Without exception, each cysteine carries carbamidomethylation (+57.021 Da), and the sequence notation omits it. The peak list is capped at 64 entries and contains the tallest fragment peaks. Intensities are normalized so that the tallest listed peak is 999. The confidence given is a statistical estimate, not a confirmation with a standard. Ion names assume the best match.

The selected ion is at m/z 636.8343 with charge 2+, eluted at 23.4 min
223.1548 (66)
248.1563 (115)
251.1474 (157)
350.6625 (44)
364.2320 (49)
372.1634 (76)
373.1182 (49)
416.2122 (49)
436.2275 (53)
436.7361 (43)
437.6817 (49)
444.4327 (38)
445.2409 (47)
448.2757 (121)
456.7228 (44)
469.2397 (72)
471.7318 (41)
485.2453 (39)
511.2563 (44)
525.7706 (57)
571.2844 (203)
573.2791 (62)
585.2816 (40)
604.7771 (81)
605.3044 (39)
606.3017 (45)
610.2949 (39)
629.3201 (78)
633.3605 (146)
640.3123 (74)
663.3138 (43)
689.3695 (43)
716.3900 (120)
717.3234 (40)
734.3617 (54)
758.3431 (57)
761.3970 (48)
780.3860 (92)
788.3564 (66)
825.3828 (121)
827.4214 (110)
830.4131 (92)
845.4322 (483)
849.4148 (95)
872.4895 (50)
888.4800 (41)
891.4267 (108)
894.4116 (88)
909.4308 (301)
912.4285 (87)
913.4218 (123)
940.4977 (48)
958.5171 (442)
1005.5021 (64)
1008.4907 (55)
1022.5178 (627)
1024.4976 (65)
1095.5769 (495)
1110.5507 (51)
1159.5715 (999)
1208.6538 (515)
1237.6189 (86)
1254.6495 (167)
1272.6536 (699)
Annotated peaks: y2 +TK at 248.1563; y4 +SL at 448.2757; y6 +NA at 633.3605; y7 +M(+15.99) at 780.3860; y8 +E at 909.4308; y9 +I at 1022.5178; y10 +H at 1159.5715; b2 +IH at 251.1474; b3 +I at 364.2320; b5 +EM(+15.99) at 640.3123; b7 +NA at 825.3828; b8 +S at 912.4285; b8++ at 456.7228; y7-CH4SO at 716.3900; y8-CH4SO at 845.4322; y8-H2O at 891.4267; y9-CH4SO at 958.5171; y9-NH3 at 1005.5021; y10-CH4SO at 1095.5769; y10-H2O++ at 571.2844; b8-H2O at 894.4116; b9-NH3 at 1008.4907; a2 at 223.1548; precursor at 1272.6536
Leading candidate: IHIEM(+15.99)NASLTK
Reliability: 0.99
Competing matches: none found
Monoisotopic mass: 1271.6544 Da | Bond coverage: 8 of 10 | Precursor neutral mass: 1271.654 Da | Residues whose order the peaks leave open: N6-A7, T10-K11

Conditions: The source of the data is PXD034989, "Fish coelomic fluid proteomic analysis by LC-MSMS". Protease: trypsin. The mass spectrometer was timsTOF Pro.